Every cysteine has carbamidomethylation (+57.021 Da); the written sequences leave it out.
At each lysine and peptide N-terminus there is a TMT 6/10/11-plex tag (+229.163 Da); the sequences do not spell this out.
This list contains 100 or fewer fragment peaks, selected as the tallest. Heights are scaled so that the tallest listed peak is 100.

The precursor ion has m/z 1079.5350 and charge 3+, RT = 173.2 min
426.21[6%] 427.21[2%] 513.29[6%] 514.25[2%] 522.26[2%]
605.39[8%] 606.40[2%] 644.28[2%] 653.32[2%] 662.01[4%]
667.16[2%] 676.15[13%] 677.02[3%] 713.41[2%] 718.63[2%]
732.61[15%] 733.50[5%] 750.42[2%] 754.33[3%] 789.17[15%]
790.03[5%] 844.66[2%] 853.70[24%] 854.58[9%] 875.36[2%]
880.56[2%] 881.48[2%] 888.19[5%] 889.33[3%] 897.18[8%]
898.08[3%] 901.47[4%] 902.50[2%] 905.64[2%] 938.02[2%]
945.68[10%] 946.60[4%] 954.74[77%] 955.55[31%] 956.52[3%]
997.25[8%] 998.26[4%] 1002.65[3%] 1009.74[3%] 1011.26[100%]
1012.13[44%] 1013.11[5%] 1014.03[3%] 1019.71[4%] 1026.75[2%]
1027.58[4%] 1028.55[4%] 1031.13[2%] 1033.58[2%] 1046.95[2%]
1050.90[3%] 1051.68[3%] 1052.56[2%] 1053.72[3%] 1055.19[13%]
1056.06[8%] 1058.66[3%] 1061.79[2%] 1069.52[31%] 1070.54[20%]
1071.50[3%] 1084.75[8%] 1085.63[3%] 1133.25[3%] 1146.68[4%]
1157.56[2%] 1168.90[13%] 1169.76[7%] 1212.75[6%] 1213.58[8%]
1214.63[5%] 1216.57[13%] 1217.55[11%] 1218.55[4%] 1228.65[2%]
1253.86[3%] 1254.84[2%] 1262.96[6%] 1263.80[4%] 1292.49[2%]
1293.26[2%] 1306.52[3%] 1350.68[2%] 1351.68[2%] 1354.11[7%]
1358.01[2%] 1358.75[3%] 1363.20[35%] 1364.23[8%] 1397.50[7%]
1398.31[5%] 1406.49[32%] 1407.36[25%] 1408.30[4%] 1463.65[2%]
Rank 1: LFDQFFGEHLLESDLFPASTSLSPFY
Reliability: 99%
Mods: only the fixed ones
Share of listed intensity explained: 54%
Protein: Alpha-crystallin B chain (CRYAB, P02510)
Taxon: Bos taurus
Neutral mass: 3235.583 Da
Cleavage: one end was not made by the enzyme
Order taken from the database: L1-D3, Q4-F5, G7-E8, S13-D14, S19-L22, P24-Y26
Peak labels: 426.21 y3 | 427.21 y3 M+1 | 513.29 y4 | 514.25 y4 M+1 | 605.39 b3 | 606.40 b3 M+1 | 676.15 b9(2+) | 732.61 b10(2+) | 789.17 b11(2+) | 853.70 b12(2+) | 880.56 b5 | 901.47 y8 | 902.50 y8 M+1 | 945.68 b14-H2O(2+) | 954.74 b14(2+) | 1011.26 b15(2+) | 1027.58 b6 | 1069.52 y10 | 1070.54 y10 M+1 | 1084.75 b16(2+) or b7 | 1133.25 b17(2+) | 1168.90 b18(2+) | 1213.58 b8 | 1214.63 b8 M+1 | 1216.57 y11 | 1217.55 y11 M+1 | 1350.68 b9 | 1351.68 b9 M+1 | 1406.49 b23(2+)

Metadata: Organisms in this study: Homo sapiens and Bos taurus. Conditions of this sample: material: eye lens; extract: tryptic peptides, high-pH reversed-phase fraction; fraction: 4. The digest was prepared with trypsin. Peptides were fragmented with CID and the spectra were recorded on Orbitrap Fusion Lumos. Fragments were measured at unit resolution, so match them within 0.5 m/z.